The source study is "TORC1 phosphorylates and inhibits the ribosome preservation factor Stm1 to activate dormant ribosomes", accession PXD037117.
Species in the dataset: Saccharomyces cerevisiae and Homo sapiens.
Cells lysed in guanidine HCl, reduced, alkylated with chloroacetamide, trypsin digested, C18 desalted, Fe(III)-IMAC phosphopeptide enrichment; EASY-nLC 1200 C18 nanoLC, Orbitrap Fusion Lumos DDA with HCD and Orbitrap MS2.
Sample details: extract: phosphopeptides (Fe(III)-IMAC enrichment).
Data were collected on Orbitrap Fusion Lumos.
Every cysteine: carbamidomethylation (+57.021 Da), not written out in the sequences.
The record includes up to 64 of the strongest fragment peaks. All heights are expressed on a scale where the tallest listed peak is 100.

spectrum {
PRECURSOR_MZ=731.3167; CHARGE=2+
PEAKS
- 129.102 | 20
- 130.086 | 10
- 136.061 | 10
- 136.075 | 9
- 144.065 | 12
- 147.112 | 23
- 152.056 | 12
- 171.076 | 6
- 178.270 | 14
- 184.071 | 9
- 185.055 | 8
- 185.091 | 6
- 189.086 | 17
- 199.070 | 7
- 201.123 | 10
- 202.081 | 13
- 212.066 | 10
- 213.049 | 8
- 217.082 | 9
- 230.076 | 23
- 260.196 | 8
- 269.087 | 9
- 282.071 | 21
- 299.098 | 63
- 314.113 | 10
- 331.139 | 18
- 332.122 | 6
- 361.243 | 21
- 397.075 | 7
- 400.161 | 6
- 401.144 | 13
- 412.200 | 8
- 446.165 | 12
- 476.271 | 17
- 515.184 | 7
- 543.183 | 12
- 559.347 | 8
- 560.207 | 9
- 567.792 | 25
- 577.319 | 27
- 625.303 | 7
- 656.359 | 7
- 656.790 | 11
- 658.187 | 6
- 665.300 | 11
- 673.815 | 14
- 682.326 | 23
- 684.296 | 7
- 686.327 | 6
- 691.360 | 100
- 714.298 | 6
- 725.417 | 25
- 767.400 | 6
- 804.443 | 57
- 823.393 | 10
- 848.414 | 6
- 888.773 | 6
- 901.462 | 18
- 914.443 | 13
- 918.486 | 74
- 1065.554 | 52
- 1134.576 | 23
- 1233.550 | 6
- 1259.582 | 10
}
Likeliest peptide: NDS[Phospho]FNINTDTLK
Certainty: 0.99
Lower-ranked matches: none
Modifications: phosphorylation on S3
Elemental formula: C58H93N16O26P
Precursor error: +0.3 ppm
Matched intensity: 66%
Bond coverage: 10 of 11
Measured neutral mass: 1460.619 Da
What each peak is: 147.112: y1; 260.196: y2; 361.243: y3; 476.271: y4; 577.319: y5; 691.360: y6; 804.443: y7; 918.486: y8; 1065.554: y9; 230.076: b2; 397.075: b3; 658.187: b5; 129.102: y1-18; 130.086: y1-17; 901.462: y8-17; 1134.576: y10-98; 567.792: y10-98^2; 625.303: y11-98^2; 212.066: b2-18; 213.049: b2-17; 299.098: b3-98; 446.165: b4-98; 560.207: b5-98; 202.081: a2; 682.326: parent-98^2; 189.086: int TD-28; 199.070: int TD-18; 217.082: int TD